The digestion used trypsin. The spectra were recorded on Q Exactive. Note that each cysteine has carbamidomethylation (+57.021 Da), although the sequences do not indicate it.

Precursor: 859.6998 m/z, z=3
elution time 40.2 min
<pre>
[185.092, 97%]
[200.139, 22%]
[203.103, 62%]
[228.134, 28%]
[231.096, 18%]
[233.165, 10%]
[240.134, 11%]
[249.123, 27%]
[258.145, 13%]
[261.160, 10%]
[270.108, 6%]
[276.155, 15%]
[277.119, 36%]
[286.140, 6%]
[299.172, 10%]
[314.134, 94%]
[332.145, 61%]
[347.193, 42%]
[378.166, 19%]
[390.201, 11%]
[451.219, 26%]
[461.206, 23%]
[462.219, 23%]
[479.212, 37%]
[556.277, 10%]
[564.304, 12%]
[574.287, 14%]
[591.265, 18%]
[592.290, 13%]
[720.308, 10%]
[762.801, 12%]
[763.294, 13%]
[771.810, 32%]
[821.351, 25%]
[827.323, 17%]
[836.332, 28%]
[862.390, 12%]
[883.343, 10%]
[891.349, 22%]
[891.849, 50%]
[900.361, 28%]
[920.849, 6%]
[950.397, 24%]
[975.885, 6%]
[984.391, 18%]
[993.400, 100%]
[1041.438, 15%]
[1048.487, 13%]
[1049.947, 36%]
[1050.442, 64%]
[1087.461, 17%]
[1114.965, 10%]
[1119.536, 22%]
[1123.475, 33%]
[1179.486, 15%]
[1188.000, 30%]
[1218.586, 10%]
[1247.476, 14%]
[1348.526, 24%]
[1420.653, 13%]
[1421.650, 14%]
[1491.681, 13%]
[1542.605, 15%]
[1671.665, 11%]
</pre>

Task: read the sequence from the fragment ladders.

Precursor (3+) at m/z 859.6998: neutral mass 2576.078 Da.

y series from the C-terminal end, starting value H2O + H+ (19.018):
y2 276.155: +257.137 = maybe E + K, or R + T; order not shown
y3 347.193: +71.038 = A
y4 462.219: +115.026 = D
y5 591.265: +129.046 = E
y6 720.308: +129.043 = E
y7 821.351: +101.043 = T
y8 950.397: +129.046 = E
y9 1087.461: +137.064 = H
y10 1247.476: +160.015 = C(+57.02)
y11 1348.526: +101.050 = T
y13 1542.605: +194.079 = maybe G + H; order not shown
y14 1671.665: +129.060 = E
From the last y ion to the intact peptide (MH+): 905.42 = unidentified residues

The b-ion series, read from the N-terminus, with a start of 1.007 (one proton):
b2 203.103: +202.096 = maybe A + M, or T + T; order not shown
b3 332.145: +129.042 = E
b4 479.212: +147.067 = F
b5 592.290: +113.078 = L/I

Between the cleavages of b 592.290 and y 1671.665, by the precursor mass: 314.14 = maybe Q + W; order not shown

Reading, N- to C-terminus: [202.096 Da]EFL[314.14 Da]E[194.079 Da]TCHETEEDA[257.137 Da] (unresolved stretches are given as masses). L stands for leucine or isoleucine, which have the same mass.

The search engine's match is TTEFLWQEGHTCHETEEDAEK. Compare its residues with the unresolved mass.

202.096 Da is TT, whose residues add up to 202.095.
314.14 Da is WQ, whose residues add up to 314.138.
194.079 Da is GH, whose residues add up to 194.080.
257.137 Da is EK, whose residues add up to 257.138.
Whole peptide: calculated 2576.076 Da, measured 2576.078.

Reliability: 99%
Peak labels: 185.09 -> b2-H2O; 203.10 -> b2; 231.10 -> internal TE; 233.17 -> internal FL-CO; 249.12 -> internal EF-CO; 258.15 -> y2-H2O; 261.16 -> internal FL; 276.16 -> y2; 277.12 -> internal EF; 314.13 -> b3-H2O; 332.15 -> b3; 347.19 -> y3; 378.17 -> internal TEF; 390.20 -> internal EFL; 451.22 -> a4; 461.21 -> b4-H2O; 462.22 -> y4; 479.21 -> b4; 564.30 -> a5; 574.29 -> b5-H2O; 591.27 -> y5; 592.29 -> b5; 720.31 -> y6; 762.80 -> y13-H2O++; 763.29 -> y13-NH3++; 771.81 -> y13++; 821.35 -> y7; 827.32 -> y14-H2O++; 836.33 -> y14++; 891.35 -> y15-H2O++; 891.85 -> y15-NH3++; 900.36 -> y15++; 950.40 -> y8; 984.39 -> y16-H2O++; 993.40 -> y16++; 1041.44 -> y17-NH3++; 1049.95 -> y17++; 1050.44 -> y17++ M+1; 1087.46 -> y9; 1114.97 -> y18-NH3++; 1123.48 -> y18++; 1179.49 -> y19-NH3++; 1188.00 -> y19++; 1247.48 -> y10; 1348.53 -> y11; 1542.61 -> y13; 1671.67 -> y14